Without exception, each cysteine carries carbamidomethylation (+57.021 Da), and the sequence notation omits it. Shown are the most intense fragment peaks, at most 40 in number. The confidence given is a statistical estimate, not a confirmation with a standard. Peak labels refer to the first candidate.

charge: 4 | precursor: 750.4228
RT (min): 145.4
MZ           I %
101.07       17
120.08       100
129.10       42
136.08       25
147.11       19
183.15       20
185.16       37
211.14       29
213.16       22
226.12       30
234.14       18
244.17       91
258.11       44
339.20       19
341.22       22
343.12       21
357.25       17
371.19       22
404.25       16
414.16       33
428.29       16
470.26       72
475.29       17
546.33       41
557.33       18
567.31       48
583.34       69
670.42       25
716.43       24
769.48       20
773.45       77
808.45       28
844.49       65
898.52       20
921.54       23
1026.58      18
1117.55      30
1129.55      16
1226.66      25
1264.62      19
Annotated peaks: {"y1": 147.11, "y2": 244.17, "y3": 357.25, "y4": 428.29, "y5": 557.33, "y7": 769.48, "y8": 898.52, "y9": 1026.58, "y11": 1226.66, "b2": 213.16, "b3": 341.22, "b4": 470.26, "b5": 583.34, "b7": 808.45, "b8": 921.54, "y1-H2O": 129.10, "a2": 185.16, "int(IP-CO)": 183.15, "int(IP)": 211.14, "int(PQ)": 226.12, "int(QE)": 258.11, "int(IPQ)": 339.20, "int(QEI)": 371.19, "int(PQLLD)": 567.31, "imm(Q)": 101.07}
Best hit: IVQEIPQLLDAAASPLIAEQEVLEALPK [secure, 99%]
Calculated monoisotopic mass: 2997.6638 Da; Precursor mass error: -0.6 ppm

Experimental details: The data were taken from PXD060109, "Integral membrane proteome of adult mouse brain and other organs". Biological source: Mus musculus. Sample conditions: genotype: wild type; material: heart; extract: integral membrane fraction (carbonate-extracted); time: adult. Proteins were subjected to digestion with trypsin.